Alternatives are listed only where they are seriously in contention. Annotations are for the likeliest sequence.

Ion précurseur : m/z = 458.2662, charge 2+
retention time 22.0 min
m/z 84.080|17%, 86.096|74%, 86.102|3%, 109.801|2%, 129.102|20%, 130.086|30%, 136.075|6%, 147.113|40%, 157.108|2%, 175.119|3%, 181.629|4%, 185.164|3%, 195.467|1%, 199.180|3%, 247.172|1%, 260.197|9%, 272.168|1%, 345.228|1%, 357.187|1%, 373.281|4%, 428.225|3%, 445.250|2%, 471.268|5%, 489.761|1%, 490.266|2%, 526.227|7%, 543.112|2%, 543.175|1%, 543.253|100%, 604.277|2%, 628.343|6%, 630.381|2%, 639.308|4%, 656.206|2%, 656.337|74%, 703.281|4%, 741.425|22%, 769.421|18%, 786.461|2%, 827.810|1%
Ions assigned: imm(K-NH3) at 84.080 | imm(L/I) at 86.096 | y1-H2O at 129.102 | y1-NH3 at 130.086 | y1 at 147.113 | y2 at 260.197 | b3 at 357.187 | y3 at 373.281 | b4 at 428.225 | b5-NH3 at 526.227 | b5 at 543.253 | a6 at 628.343 | y6 at 630.381 | b6-NH3 at 639.308 | b6 at 656.337 | a7 at 741.425 | b7 at 769.421
Suggested sequence: REAADLIK
Estimated probability: 99%
Other contenders: -
Elemental formula: C39H70N12O13
Cleavages seen: 6 of 7
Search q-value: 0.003
Specificity: one end was not made by the enzyme
Order taken from the database: R1-E2

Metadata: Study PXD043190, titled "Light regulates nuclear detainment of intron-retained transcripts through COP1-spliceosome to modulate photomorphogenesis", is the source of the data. Sample origin: Arabidopsis thaliana. Enzyme used for proteolysis: trypsin. Setup: Orbitrap Fusion, HCD.